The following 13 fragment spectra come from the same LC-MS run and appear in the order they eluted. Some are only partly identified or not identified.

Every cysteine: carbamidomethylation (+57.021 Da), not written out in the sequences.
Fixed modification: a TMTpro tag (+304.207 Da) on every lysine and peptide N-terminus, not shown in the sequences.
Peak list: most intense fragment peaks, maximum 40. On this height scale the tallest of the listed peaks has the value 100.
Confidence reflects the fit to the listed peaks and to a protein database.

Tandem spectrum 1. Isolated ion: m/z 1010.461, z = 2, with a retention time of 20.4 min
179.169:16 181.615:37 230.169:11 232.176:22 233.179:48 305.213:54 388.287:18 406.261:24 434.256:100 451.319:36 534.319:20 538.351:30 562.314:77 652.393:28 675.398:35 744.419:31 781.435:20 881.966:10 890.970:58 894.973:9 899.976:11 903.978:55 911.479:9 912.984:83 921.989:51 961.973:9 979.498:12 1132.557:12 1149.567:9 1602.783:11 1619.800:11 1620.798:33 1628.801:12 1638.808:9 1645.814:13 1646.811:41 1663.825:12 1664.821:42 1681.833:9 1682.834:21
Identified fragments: 451.319 is y1, 538.351 is y2, 652.393 is y3, 781.435 is y4, 434.256 is b1, 562.314 is b2, 675.398 is b3, 979.498 is y6-H3PO4, 744.419 is b4-H3PO4, 406.261 is a1, 534.319 is a2, 305.213 is intact tag
Assignment: EQLS[+79.9663]TS[+79.9663]EENSK (0.55); or EQLST[+79.9663]S[+79.9663]EENSK (0.30); or EQLS[+79.9663]T[+79.9663]SEENSK (0.10)
The peaks do not settle the modification site.
Source protein: Alpha-S2-casein (CSN1S2, P02663)
Protein positions: 141-151
Taxon: Bos taurus
Observed mass: 2018.907 Da

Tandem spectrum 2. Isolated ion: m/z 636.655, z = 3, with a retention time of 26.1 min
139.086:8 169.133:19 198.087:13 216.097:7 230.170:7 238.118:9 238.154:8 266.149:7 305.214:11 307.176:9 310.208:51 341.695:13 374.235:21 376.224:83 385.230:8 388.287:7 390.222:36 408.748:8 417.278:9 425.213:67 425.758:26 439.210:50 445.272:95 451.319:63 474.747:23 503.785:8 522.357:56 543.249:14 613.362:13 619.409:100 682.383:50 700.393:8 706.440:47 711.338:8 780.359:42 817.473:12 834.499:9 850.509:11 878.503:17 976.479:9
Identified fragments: 451.319 is y1, 522.357 is y2, 619.409 is y3, 310.208 is y3++, 706.440 is y4, 834.499 is y5, 543.249 is b2, 711.338 is b4, 817.473 is y5-NH3, 408.748 is y5-H2O++, 445.272 is b2-H3PO4, 613.362 is b4-H3PO4, 780.359 is b5-H3PO4, 976.479 is b7-H3PO4, 198.087 is internal QS-H2O, 216.097 is internal QS, 305.214 is intact tag
Assignment: S[+79.9663]APAS[+79.9663]PVQSPAK (0.99)
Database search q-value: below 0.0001
Source protein: Beta-adducin (ADD2, P35612)
Protein positions: 596-607
Taxon: Homo sapiens
Observed mass: 1906.943 Da

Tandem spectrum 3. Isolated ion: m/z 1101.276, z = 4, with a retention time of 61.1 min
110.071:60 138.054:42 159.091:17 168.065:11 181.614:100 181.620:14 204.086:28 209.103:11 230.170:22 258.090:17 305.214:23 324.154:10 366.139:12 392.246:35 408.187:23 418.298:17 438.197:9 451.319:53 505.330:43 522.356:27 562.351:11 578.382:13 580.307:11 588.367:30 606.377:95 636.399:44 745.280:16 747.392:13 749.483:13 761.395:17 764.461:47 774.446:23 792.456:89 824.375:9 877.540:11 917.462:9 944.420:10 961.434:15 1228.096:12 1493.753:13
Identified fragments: 451.319 is y1, 522.356 is y2, 636.399 is y3, 749.483 is y4, 877.540 is y5, 1493.753 is y10, 392.246 is b1, 505.330 is b2, 606.377 is b3, 792.456 is b4, 588.367 is b3-H2O, 774.446 is b4-H2O, 578.382 is a3, 764.461 is a4, 209.103 is internal HA, 258.090 is internal PC, 324.154 is internal PPE, 438.197 is internal PPEN, 745.280 is internal PCETEQ, 110.071 is immonium H, 159.091 is immonium W, 305.214 is intact tag
Assignment: SLTWPPSGS[+79.9663]PSHAGTTPPENGLSEHPCETEQINAK (0.50); or SLTWPPSGSPSHAGTT[+79.9663]PPENGLSEHPCETEQINAK (0.10); or SLTWPPS[+79.9663]GSPSHAGTTPPENGLSEHPCETEQINAK (0.10); or SLTWPPSGSPS[+79.9663]HAGTTPPENGLSEHPCETEQINAK (0.05)
The peaks do not settle the modification site.
Observed mass: 4401.075 Da

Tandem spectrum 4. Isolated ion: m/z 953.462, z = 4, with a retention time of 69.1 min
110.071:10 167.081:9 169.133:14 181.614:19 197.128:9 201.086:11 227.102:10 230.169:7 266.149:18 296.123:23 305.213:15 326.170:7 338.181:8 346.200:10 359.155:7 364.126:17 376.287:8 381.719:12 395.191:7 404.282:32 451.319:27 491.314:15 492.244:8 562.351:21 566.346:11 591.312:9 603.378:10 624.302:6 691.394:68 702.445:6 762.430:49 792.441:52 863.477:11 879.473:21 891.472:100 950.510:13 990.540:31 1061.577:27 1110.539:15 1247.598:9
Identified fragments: 451.319 is y1, 566.346 is y2, 792.441 is y4, 879.473 is y5, 950.510 is y6, 1110.539 is y7, 1247.598 is y8, 624.302 is y8++, 404.282 is b1, 491.314 is b2, 562.351 is b3, 691.394 is b4, 762.430 is b5, 891.472 is b6, 990.540 is b7, 1061.577 is b8, 376.287 is a1, 863.477 is a6, 169.133 is internal PV-CO, 197.128 is internal PV, 201.086 is internal AE, 227.102 is internal PE, 326.170 is internal PEV, 359.155 is internal TQE, 364.126 is internal PVS[+79.9663], 110.071 is immonium H, 305.213 is intact tag
Assignment: VSAEAEVAPVS[+79.9663]PEVTQEVVEEHCASPEDK (0.90); or VSAEAEVAPVSPEVT[+79.9663]QEVVEEHCASPEDK (0.10)
The peaks do not settle the modification site.
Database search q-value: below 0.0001
Source protein: Microtubule-associated protein 1B (MAP1B, P46821)
Protein positions: 1288-1316
Taxon: Homo sapiens
Observed mass: 3809.819 Da

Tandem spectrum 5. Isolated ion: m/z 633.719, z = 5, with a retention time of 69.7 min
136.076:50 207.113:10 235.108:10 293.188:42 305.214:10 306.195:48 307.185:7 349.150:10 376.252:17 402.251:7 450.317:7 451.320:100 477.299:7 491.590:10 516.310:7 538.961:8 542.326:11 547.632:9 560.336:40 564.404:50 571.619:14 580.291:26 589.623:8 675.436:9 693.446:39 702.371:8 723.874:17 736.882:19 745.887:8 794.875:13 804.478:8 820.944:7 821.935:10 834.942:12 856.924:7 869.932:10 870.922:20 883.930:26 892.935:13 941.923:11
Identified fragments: 451.320 is y1, 564.404 is y2, 693.446 is y3, 560.336 is y7++, 376.252 is b1, 477.299 is b2, 941.923 is b14++, 675.436 is y3-H2O, 804.478 is y4-NH3, 402.251 is y4-H2O++, 516.310 is y6-NH3++, 794.875 is b12-H3PO4++, 892.935 is b14-H3PO4++, 207.113 is internal YA-CO, 235.108 is internal YA, 349.150 is internal YAN, 136.076 is immonium Y, 305.214 is intact tag
Assignment: ATT[+79.9663]PPNQGRPDS[+79.9663]PVYANLQELK (0.90)
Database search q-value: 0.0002
Source protein: Rho GTPase-activating protein 12 (ARHGAP12, Q8IWW6)
Protein positions: 229-250
Taxon: Homo sapiens
Observed mass: 3163.559 Da

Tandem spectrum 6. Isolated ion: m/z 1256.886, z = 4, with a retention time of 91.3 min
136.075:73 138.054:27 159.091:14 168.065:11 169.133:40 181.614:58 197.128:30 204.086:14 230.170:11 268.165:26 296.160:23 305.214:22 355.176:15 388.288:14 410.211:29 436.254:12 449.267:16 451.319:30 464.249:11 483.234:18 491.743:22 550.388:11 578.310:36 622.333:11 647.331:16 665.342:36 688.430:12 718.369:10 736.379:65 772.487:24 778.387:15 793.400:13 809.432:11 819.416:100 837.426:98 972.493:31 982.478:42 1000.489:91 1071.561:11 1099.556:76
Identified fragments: 451.319 is y1, 550.388 is y2, 449.267 is b2, 578.310 is b3, 665.342 is b4, 736.379 is b5, 837.426 is b6, 1000.489 is b7, 1099.556 is b8, 647.331 is b4-H2O, 718.369 is b5-H2O, 819.416 is b6-H2O, 982.478 is b7-H2O, 809.432 is a6, 972.493 is a7, 1071.561 is a8, 169.133 is internal VP-CO, 197.128 is internal VP, 268.165 is internal PVA, 296.160 is internal PPT, 355.176 is internal PAW, 464.249 is internal PPTPA, 483.234 is internal PAWQ, 772.487 is internal PEIK, 136.075 is immonium Y, 159.091 is immonium W, 305.214 is intact tag
Assignment: GSESATYVPVAPPTPAWQPEIKPEPAWHDQDETSS[+79.9663]VK (0.35); or GSESATYVPVAPPTPAWQPEIKPEPAWHDQDETS[+79.9663]SVK (0.30); or GSESATYVPVAPPTPAWQPEIKPEPAWHDQDET[+79.9663]SSVK (0.15)
The peaks do not settle the modification site.
Source protein: La-related protein 1 (LARP1, Q6PKG0)
Protein positions: 290-326
Taxon: Homo sapiens
Observed mass: 5023.515 Da

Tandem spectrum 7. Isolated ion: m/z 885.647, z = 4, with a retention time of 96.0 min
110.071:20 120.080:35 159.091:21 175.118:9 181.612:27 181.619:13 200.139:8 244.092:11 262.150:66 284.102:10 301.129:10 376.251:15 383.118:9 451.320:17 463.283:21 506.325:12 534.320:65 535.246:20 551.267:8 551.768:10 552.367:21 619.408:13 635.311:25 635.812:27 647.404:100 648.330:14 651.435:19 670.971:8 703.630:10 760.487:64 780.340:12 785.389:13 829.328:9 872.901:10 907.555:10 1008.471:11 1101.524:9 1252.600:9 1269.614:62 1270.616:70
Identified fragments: 175.118 is y1, 262.150 is y2, 535.246 is y5, 648.330 is y6, 785.389 is y7, 1101.524 is y10, 551.267 is y10++, 1269.614 is y12, 635.311 is y12++, 376.251 is b1, 463.283 is b2, 534.320 is b3, 647.404 is b4, 760.487 is b5, 907.555 is b6, 506.325 is a3, 619.408 is a4, 244.092 is internal DQ, 301.129 is internal WN, 110.071 is immonium H, 120.080 is immonium F, 159.091 is immonium W, 551.768 is y10++ isotope, 635.812 is y12++ isotope, 1270.616 is y12 isotope
Assignment: ASALLFS[+79.9663]S[+79.9663]DEEDQWNIPASQTHLASDSR (0.90)
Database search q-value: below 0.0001
Observed mass: 3538.559 Da

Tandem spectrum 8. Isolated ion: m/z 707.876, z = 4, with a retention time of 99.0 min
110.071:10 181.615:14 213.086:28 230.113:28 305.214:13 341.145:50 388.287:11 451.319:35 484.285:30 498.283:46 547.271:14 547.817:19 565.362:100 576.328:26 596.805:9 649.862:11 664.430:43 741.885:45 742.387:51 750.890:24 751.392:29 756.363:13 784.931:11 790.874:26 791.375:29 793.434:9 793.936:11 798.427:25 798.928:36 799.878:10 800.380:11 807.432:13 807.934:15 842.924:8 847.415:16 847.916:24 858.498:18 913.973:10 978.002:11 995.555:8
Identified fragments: 451.319 is y1, 565.362 is y2, 664.430 is y3, 547.271 is b7++, 596.805 is b8++, 756.363 is b11++, 799.878 is b12++, 858.498 is b6-H3PO4, 995.555 is b7-H3PO4, 498.283 is b7-H3PO4++, 547.817 is b8-H3PO4++, 576.328 is b9-H3PO4++, 649.862 is b10-H3PO4++, 750.890 is b12-H3PO4++, 790.874 is b12-H2O++, 807.432 is b13-H3PO4++, 847.415 is b13-H2O++, 213.086 is internal PD, 341.145 is internal PDQ, 110.071 is immonium H, 305.214 is intact tag, 751.392 is b12-H3PO4++ isotope, 791.375 is b12-H2O++ isotope, 800.380 is b12++ isotope, 807.934 is b13-H3PO4++ isotope, 847.916 is b13-H2O++ isotope
Assignment: NLS[+79.9663]LSGHVGFDSLPDQLVNK (0.65); or NLSLS[+79.9663]GHVGFDSLPDQLVNK (0.35)
The peaks do not settle the modification site.
Source protein: Septin-11 (SEPTIN11, Q9NVA2)
Protein positions: 15-34
Taxon: Homo sapiens
Observed mass: 2827.475 Da

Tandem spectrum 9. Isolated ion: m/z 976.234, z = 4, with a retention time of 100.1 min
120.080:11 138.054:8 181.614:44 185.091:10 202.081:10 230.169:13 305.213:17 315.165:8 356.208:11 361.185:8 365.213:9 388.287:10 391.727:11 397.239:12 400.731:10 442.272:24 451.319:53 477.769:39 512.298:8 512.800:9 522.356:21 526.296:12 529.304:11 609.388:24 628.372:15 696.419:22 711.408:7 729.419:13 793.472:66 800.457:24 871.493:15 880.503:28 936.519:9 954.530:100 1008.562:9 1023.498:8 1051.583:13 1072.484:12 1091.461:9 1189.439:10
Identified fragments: 451.319 is y1, 522.356 is y2, 609.388 is y3, 696.419 is y4, 793.472 is y5, 397.239 is y5++, 880.503 is y6, 1008.562 is y7, 442.272 is b1, 529.304 is b2, 628.372 is b3, 729.419 is b4, 365.213 is b4++, 800.457 is b5, 400.731 is b5++, 871.493 is b6, 711.408 is b4-H2O, 356.208 is b4-H2O++, 391.727 is b5-H2O++, 954.530 is b7-H3PO4, 477.769 is b7-H3PO4++, 1051.583 is b8-H3PO4, 526.296 is b8-H3PO4++, 185.091 is internal SP, 202.081 is internal SN, 315.165 is internal LSN, 305.213 is intact tag
Assignment: HSVTAAT[+79.9663]PPPS[+79.9663]PTSGESGDLLSNLLQSPSSAK (0.50); or HSVTAAT[+79.9663]PPPSPTSGES[+79.9663]GDLLSNLLQSPSSAK (0.10); or HSVTAAT[+79.9663]PPPSPTS[+79.9663]GESGDLLSNLLQSPSSAK (0.10); or HSVTAAT[+79.9663]PPPSPTSGESGDLLS[+79.9663]NLLQSPSSAK (0.10)
The peaks do not settle the modification site.
Source protein: Exportin-6 (XPO6, Q96QU8)
Protein positions: 198-229
Taxon: Homo sapiens
Observed mass: 3900.907 Da

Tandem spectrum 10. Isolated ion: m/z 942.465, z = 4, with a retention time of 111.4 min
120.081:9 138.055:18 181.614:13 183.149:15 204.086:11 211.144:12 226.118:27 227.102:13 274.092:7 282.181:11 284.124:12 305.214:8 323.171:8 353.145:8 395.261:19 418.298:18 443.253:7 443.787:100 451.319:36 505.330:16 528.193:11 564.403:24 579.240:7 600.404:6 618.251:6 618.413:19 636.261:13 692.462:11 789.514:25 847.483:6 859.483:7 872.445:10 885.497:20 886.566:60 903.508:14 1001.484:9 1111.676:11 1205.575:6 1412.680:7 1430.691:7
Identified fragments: 451.319 is y1, 564.403 is y2, 692.462 is y3, 789.514 is y4, 395.261 is y4++, 886.566 is y5, 443.787 is y5++, 1111.676 is y7, 418.298 is b1, 505.330 is b2, 618.413 is b3, 1001.484 is b6, 600.404 is b3-H2O, 903.508 is b6-H3PO4, 1430.691 is b11-H3PO4, 183.149 is internal PL-CO, 211.144 is internal PL, 226.118 is internal PQ, 227.102 is internal PE, 282.181 is internal PLA, 284.124 is internal GPE, 323.171 is internal PQP, 528.193 is internal PEEGD, 305.214 is intact tag
Assignment: LSLTS[+79.9663]DPEEGDPLALGPES[+79.9663]PGEPQPPQLK (0.55); or LSLT[+79.9663]SDPEEGDPLALGPES[+79.9663]PGEPQPPQLK (0.35)
The peaks do not settle the modification site.
Source protein: FK506-binding protein 15 (FKBP15, Q5T1M5)
Protein positions: 1096-1124
Taxon: Homo sapiens
Observed mass: 3765.831 Da

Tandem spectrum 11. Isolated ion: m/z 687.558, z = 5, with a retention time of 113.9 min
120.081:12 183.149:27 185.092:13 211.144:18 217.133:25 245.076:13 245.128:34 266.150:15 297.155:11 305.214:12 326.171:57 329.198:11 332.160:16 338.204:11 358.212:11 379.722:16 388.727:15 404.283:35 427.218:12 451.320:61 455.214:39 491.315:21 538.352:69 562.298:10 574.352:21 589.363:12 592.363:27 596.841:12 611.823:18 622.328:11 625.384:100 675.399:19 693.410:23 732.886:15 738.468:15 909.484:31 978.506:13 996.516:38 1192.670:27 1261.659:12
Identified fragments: 451.320 is y1, 538.352 is y2, 625.384 is y3, 738.468 is y4, 1192.670 is y8, 596.841 is y8++, 404.283 is b1, 491.315 is b2, 592.363 is b3, 693.410 is b4, 909.484 is b6, 996.516 is b7, 574.352 is b3-H2O, 675.399 is b4-H2O, 978.506 is b7-H2O, 1261.659 is b10-H3PO4, 183.149 is internal IP-CO, 185.092 is internal SP, 211.144 is internal IP, 217.133 is internal PF-CO, 245.076 is internal DE, 245.128 is internal PF, 297.155 is internal PAQ, 326.171 is internal PLD, 332.160 is internal SPF, 358.212 is internal PFI, 455.214 is internal PLDE, 120.081 is immonium F, 305.214 is intact tag
Assignment: VSTTTDSPVS[+79.9663]PAQAASPFIPLDELSSK (0.60); or VSTTTDSPVSPAQAAS[+79.9663]PFIPLDELSSK (0.25)
The peaks do not settle the modification site.
Source protein: PPP2R1A-PPP2R2A-interacting phosphatase regulator 1 (PABIR1, Q96E09)
Protein positions: 261-287
Taxon: Homo sapiens
Observed mass: 3432.754 Da

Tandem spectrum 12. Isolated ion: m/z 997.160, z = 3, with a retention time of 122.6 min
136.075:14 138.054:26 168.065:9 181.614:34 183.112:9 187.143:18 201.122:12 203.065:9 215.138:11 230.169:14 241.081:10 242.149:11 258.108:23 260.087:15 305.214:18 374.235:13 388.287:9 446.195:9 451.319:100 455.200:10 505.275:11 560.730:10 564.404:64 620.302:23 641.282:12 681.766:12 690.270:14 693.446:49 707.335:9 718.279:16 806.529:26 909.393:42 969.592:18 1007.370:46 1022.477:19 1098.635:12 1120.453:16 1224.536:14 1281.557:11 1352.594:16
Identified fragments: 451.319 is y1, 564.404 is y2, 693.446 is y3, 806.529 is y4, 969.592 is y5, 1098.635 is y6, 718.279 is b3, 1007.370 is b6, 1120.453 is b7, 505.275 is b2-H3PO4, 620.302 is b3-H3PO4, 707.335 is b4-H3PO4, 909.393 is b6-H3PO4, 1022.477 is b7-H3PO4, 1224.536 is b9-H3PO4, 1281.557 is b10-H3PO4, 1352.594 is b11-H3PO4, 183.112 is internal LS-H2O, 187.143 is internal TL-CO, 201.122 is internal LS, 203.065 is internal DS, 215.138 is internal TL, 242.149 is internal LQ, 258.108 is internal QE, 260.087 is internal SDG, 136.075 is immonium Y, 305.214 is intact tag
Assignment: S[+79.9663]MDSSDLSDGAVTLQEYLELK (0.99)
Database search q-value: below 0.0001
Source protein: ARF GTPase-activating protein GIT1 (GIT1, Q9Y2X7)
Protein positions: 410-430
Taxon: Homo sapiens
Observed mass: 2988.458 Da

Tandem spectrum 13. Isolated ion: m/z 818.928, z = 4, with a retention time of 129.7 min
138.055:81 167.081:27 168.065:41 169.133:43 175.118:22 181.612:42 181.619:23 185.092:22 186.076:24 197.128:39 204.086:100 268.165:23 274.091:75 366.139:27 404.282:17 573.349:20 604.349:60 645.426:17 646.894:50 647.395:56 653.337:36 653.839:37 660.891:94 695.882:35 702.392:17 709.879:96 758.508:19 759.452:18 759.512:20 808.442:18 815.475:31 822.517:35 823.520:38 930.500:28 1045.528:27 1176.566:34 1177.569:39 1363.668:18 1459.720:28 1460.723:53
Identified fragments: 175.118 is y1, 573.349 is y4, 702.392 is y5, 815.475 is y6, 930.500 is y7, 1045.528 is y8, 1176.566 is y9, 1459.720 is y12, 653.337 is b6++, 709.879 is b7++, 604.349 is b6-H3PO4++, 660.891 is b7-H3PO4++, 268.165 is internal GIP, 653.839 is b6++ isotope, 1177.569 is y9 isotope
Assignment: KQSS[+79.9663]EGIPVAQPSVMDDIEVWLR (0.45); or KQS[+79.9663]SEGIPVAQPSVMDDIEVWLR (0.45)
The peaks do not settle the modification site.
Source protein: TOM1-like protein 2 (TOM1L2, Q6ZVM7)
Protein positions: 421-443
Taxon: Homo sapiens
Observed mass: 3271.683 Da

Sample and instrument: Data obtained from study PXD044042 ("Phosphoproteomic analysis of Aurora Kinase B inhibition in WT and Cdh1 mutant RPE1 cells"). The sample originates from Homo sapiens. The sample: strain: RPE1; material: cells; tmt mix: wild type and Cdh1 mutant, barasertib and untreated. Digestion enzyme: trypsin. MS/MS on Orbitrap Eclipse, fragmentation by HCD.